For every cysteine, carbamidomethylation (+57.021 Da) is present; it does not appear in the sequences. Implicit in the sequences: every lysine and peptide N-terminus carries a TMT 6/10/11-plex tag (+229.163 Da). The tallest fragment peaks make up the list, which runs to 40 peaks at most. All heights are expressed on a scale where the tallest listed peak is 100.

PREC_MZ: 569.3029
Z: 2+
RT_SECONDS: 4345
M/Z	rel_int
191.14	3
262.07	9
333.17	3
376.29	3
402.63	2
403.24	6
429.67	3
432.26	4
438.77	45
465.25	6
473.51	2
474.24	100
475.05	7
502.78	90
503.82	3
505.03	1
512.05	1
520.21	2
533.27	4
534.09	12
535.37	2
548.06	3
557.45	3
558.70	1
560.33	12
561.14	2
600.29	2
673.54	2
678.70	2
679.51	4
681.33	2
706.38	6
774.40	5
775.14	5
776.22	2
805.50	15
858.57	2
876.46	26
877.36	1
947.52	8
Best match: YLAEVAAGD (prob. 99%)
Formula: C48[13C]4H81N10[15N]O17 | Monoisotopic mass: 1136.5916 Da | Error: -0.3 ppm | Bond coverage: 4 of 8 | Precursor neutral mass: 1136.591 Da
What each peak is: 191.14 [y2], 262.07 [y3], 333.17 [y4], 432.26 [y5], 706.38 [b4], 805.50 [b5], 876.46 [b6], 947.52 [b7], 560.33 [precursor-H2O²⁺], 877.36 [b6 13C]

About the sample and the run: Sample from Homo sapiens. The sample: fraction: 17. Cleavage enzyme: trypsin. These are CID spectra acquired on Orbitrap Fusion Lumos. MS2 resolution: low (0.5 m/z tolerance).